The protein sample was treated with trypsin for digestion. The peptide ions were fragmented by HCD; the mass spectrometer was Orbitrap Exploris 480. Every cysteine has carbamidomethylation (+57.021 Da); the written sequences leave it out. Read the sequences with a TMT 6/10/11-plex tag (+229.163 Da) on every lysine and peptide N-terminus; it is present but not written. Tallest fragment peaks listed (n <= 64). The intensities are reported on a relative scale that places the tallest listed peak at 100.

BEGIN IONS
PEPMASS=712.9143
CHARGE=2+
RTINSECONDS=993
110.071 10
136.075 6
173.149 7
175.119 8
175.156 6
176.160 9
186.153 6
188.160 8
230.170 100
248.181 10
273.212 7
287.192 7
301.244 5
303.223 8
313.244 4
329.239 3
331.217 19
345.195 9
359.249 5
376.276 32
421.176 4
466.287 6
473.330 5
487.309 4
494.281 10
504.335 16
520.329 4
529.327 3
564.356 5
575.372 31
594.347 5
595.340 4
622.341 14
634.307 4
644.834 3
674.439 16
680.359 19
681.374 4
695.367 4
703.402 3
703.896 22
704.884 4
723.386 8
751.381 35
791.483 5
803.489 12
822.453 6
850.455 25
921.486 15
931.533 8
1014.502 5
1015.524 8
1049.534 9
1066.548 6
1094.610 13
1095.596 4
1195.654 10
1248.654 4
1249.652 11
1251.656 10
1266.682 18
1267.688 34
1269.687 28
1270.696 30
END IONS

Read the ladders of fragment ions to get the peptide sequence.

Neutral mass 1423.814 Da (precursor m/z 712.9143, 2+).

y ions in order from the C-terminus, measured from water plus a proton (19.018):
y1 376.276: +357.258 = K(+229.16)
y2 504.335: +128.059 = Q
y3 575.372: +71.037 = A
y4 674.439: +99.067 = V
y5 803.489: +129.050 = E
y6 931.533: +128.044 = Q
y7 1094.610: +163.077 = Y
What remains between the final y ion and the whole peptide (MH+)? 330.21 = T with the terminal +229.16

Reading from the N-terminal end, the b series starts at a proton (1.007):
b1 331.217: +330.210 = T with the terminal +229.16
b2 494.281: +163.064 = Y
b3 622.341: +128.060 = Q
b4 751.381: +129.040 = E
b5 850.455: +99.074 = V
b6 921.486: +71.031 = A
b7 1049.534: +128.048 = Q
From the last b ion up to MH+ less water: 357.28 = K(+229.16)

The spectrum matches TYQEVAQK, whose calculated mass is 1423.808 Da.

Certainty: 99%
Annotated peaks:
immonium Y	136.08
tag ion	230.17
a_1	303.22
b_1	331.22
y_1-NH3	359.25
y_1	376.28
a_2	466.29
y_2-NH3	487.31
b_2	494.28
y_2	504.34
y_3	575.37
a_3	594.35
b_3	622.34
y_4	674.44
a_4	723.39
b_4	751.38
y_5	803.49
a_5	822.45
b_5	850.46
b_6	921.49
y_6	931.53
b_7	1049.53
y_7	1094.61